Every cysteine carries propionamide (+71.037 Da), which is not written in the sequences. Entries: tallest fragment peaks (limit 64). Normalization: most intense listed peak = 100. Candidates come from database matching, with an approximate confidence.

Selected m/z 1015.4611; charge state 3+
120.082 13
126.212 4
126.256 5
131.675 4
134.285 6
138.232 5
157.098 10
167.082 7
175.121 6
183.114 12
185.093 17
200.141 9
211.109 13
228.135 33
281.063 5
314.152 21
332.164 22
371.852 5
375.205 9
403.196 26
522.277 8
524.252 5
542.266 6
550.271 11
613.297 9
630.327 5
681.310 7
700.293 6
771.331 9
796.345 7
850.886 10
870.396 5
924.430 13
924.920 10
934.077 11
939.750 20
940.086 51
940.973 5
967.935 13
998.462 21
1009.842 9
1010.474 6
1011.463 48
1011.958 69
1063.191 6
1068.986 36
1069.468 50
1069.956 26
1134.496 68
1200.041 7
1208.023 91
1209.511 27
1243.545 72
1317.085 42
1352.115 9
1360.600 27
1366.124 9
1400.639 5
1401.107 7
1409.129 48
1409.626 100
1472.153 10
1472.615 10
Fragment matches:
* 175.121 = y1
* 700.293 = y5
* 771.331 = y6
* 870.396 = y7
* 998.462 = y8
* 850.886 = y14^2
* 924.430 = y15^2
* 967.935 = y16^2
* 1011.463 = y17^2
* 1068.986 = y18^2
* 1134.496 = y19^2
* 1208.023 = y20^2
* 1243.545 = y21^2
* 1317.085 = y22^2
* 1360.600 = y23^2
* 1409.129 = y24^2
* 939.750 = y24^3
* 228.135 = b2
* 630.327 = b6
* 211.109 = b2-NH3
* 542.266 = b5-NH3
* 613.297 = b6-NH3
* 200.141 = a2
* 157.098 = int. PS-CO
* 167.082 = int. PS-H2O
* 185.093 = int. PS
* 314.152 = int. PSF-H2O
* 332.164 = int. PSF
* 550.271 = int. PSFAF
* 681.310 = int. PSFAFM
* 120.082 = imm(F)
* 940.086 = y24^3 isotope
* 1011.958 = y17^2 isotope
* 1409.626 = y24^2 isotope
Candidates, best first:
1. LNPSFAFMDSSFNRPYGDQVAYMGCR - near certain, 99%
Mods: only the fixed ones; Molecular formula: C134H194N36O40S3; Source protein: Ribonucleoside-triphosphate reductase class III catalytic subunit (SAMN02745219_00654, A0A1M6CET6); Measured neutral mass: 3043.361 Da; Order not fixed by the main ion series: L1-N2, N13-D18, Y22-C25

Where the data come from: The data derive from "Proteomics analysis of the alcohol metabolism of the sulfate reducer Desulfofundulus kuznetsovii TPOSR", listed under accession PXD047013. Sampled organism(s): Desulfofundulus sp. TPOSR. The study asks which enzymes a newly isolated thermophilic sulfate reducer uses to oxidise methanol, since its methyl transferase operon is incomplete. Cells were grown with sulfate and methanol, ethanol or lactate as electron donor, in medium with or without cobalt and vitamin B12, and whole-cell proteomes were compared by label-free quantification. Conditions of this sample: strain: TPOSR (DSM 110707); genome: GCF_011393055.1; material: cells; treatment: lactate (20 mM) as electron donor; time: mid-exponential phase. Digestion enzyme: trypsin. Precursors were fragmented using HCD; instrument: Orbitrap Exploris 480.